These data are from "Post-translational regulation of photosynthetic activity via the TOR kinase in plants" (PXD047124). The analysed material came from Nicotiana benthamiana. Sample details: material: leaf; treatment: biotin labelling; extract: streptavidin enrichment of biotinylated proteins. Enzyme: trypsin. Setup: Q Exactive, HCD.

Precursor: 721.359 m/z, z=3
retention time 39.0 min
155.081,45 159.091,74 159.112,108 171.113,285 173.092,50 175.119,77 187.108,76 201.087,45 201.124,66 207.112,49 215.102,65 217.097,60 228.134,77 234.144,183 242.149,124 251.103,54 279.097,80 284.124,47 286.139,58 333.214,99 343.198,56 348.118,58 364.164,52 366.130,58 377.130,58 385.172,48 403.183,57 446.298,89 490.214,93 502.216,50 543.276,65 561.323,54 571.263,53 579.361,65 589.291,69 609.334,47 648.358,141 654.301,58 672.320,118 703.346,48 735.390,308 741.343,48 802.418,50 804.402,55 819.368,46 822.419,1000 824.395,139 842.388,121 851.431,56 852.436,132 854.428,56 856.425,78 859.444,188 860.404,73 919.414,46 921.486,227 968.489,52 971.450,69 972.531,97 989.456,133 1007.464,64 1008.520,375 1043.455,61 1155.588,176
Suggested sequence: AVATEAESTFFSVSSSDLVSK
How sure: near certain, 99%
Modifications: none | Formula: C94H148N22O36 | Bond coverage: 16 of 20 | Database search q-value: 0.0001 | Neutral mass: 2161.055 Da | Residues whose order the peaks leave open: A1-V2, E5-A6, S8-T9, S20-K21
Peak identities: y2 234.144, y3 333.214, y4 446.298, y5 561.323, y6 648.358, y7 735.390, y8 822.419, y9 921.486, y10 1008.520, y11 1155.588, b2 171.113, b3 242.149, b4 343.198, b6 543.276, b7 672.320, b9 860.404, b10 1007.464, y8-H2O 804.402, b7-H2O 654.301, b8-H2O 741.343, b9-H2O 842.388, b10-H2O 989.456, int. AT-H2O 155.081, int. SV-CO 159.112, int. AT 173.092, int. SV 187.108, int. EA 201.087, int. SSSD 377.130, int. SSDL 403.183